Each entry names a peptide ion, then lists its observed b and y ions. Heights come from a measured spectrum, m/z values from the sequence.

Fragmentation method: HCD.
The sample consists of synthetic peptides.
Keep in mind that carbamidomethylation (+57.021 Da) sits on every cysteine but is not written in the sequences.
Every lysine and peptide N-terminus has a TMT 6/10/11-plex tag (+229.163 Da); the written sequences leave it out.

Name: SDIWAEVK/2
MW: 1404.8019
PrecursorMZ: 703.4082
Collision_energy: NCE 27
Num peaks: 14
317.202 14 b1
376.276 50 y1
432.229 100 b2
475.344 44 y2
545.313 48 b3
604.387 24 y3
675.424 39 y4
731.393 34 b4
802.430 14 b5
861.503 43 y5
931.472 30 b6
974.587 36 y6
1030.541 17 b7
1089.614 6 y7

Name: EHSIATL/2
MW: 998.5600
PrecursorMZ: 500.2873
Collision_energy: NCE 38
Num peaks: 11
132.102 11 y1
233.150 28 y2
304.187 2 y3
348.698 24 b4(2+)
359.213 18 b1
384.216 18 b5(2+)
434.740 2 b6(2+)
496.272 43 b2
583.304 100 b3
696.388 22 b4
767.425 15 b5

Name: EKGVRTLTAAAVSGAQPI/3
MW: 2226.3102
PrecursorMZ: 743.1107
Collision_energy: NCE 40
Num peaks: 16
132.102 5 y1
229.155 100 y2
359.213 2 b1
514.834 2 b5(2+)
565.358 1 b6(2+)
621.900 1 b7(2+)
672.424 5 b8(2+)
707.943 15 b9(2+)
716.471 2 b2
743.461 51 b10(2+)
778.980 67 b11(2+)
828.514 17 b12(2+)
872.030 13 b13(2+)
900.541 22 b14(2+)
936.059 8 b15(2+)
1000.089 4 b16(2+)

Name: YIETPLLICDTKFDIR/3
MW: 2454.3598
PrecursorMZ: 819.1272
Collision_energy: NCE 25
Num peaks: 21
175.119 4 y1
288.203 68 y2
393.234 4 b1
504.806 13 y6(2+)
506.318 2 b2
562.319 1 y7(2+)
635.360 3 b3
642.334 1 y8(2+)
736.408 3 b4
860.487 3 y12(2+)
911.011 4 y13(2+)
946.545 3 b6
953.542 2 b12(2+)
975.532 3 y14(2+)
1027.076 1 b13(2+)
1032.074 4 y15(2+)
1084.589 100 b14(2+)
1141.131 6 b15(2+)
1172.713 1 b8
1283.661 1 y8
1447.770 5 b10

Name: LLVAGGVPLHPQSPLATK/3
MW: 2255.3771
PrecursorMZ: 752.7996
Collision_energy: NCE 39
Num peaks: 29
343.254 23 b1
376.276 26 y1
379.752 4 y5(2+)
456.338 24 b2
477.323 34 y2
487.298 2 y7(2+)
535.824 14 y8(2+)
548.361 33 y3
555.407 26 b3
593.879 12 b10(2+)
604.353 4 y9(2+)
626.444 17 b4
661.445 7 y4
683.465 10 b5
706.435 7 b12(2+)
709.422 7 y11(2+)
740.487 63 b6
749.951 5 b13(2+)
758.497 70 y5
839.555 100 b7
845.529 25 y6
901.030 1 y16(2+)
936.608 2 b8
957.572 3 y17(2+)
973.588 5 y7
1049.692 33 b9
1070.641 41 y8
1186.751 5 b10
1417.836 4 y11